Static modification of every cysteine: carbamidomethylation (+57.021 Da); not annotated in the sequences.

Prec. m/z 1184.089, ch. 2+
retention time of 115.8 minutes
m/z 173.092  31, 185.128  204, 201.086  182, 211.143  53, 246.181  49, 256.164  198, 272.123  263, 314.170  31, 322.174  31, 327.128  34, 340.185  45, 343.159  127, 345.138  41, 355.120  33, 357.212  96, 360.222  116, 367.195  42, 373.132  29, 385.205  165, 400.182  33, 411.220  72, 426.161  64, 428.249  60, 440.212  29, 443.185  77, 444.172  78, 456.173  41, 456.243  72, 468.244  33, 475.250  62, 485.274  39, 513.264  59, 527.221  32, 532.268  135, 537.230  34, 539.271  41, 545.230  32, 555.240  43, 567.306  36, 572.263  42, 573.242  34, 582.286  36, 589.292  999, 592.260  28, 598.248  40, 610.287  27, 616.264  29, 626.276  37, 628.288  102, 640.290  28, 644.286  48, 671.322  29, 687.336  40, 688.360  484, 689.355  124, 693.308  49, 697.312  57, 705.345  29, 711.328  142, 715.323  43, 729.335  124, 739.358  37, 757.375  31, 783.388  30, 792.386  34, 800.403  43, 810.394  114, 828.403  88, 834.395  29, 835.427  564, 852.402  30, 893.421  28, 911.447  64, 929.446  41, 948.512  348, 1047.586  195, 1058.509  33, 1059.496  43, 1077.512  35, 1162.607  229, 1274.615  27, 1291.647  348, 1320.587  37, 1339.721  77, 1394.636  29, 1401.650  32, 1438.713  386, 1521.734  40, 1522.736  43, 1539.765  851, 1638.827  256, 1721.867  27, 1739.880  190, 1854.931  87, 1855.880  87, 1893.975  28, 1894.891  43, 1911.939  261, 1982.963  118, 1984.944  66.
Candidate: LAAEAGDTVTFEDVLFVGGDNVK (0.99)
Elemental formula: C105H163N25O37; Matched intensity: 78%; Protein match: Large ribosomal subunit protein bL21 (rplU, A0ABN3ZBU0); Location: 25-47; Species: Bacillus atrophaeus; Measured neutral mass: 2366.163 Da; Order not fixed by the main ion series: L1-A2, V22-K23
Annotation:
y2	246.181
y3	360.222
y4	475.250
y5	532.268
y6	589.292
y7	688.360
y8	835.427
y9	948.512
y10	1047.586
y11	1162.607
y12	1291.647
y13	1438.713
y14	1539.765
y15	1638.827
y16	1739.880
y18	1911.939
y19	1982.963
b2	185.128
b3	256.164
b4	385.205
b5	456.243
b6	513.264
b7	628.288
b8	729.335
b9	828.403
b10	929.446
b13	1320.587
y6-NH3	572.263
y12-NH3	1274.615
y14-NH3	1522.736
y16-H2O	1721.867
y18-NH3	1894.891
b4-H2O	367.195
b7-H2O	610.287
b8-H2O	711.328
b9-H2O	810.394
b10-H2O	911.447
b11-H2O	1058.509
b14-H2O	1401.650
a4	357.212
a5	428.249
a6	485.274
internal AE-CO	173.092
internal AE	201.086
internal AAE	272.123
internal AAEA	343.159
internal AGDT	345.138
internal EAGD	373.132

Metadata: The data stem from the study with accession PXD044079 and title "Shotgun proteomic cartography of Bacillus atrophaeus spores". Taxonomy: Bacillus atrophaeus ATCC 9372. Protease: trypsin. Note that the instrument was Q Exactive HF.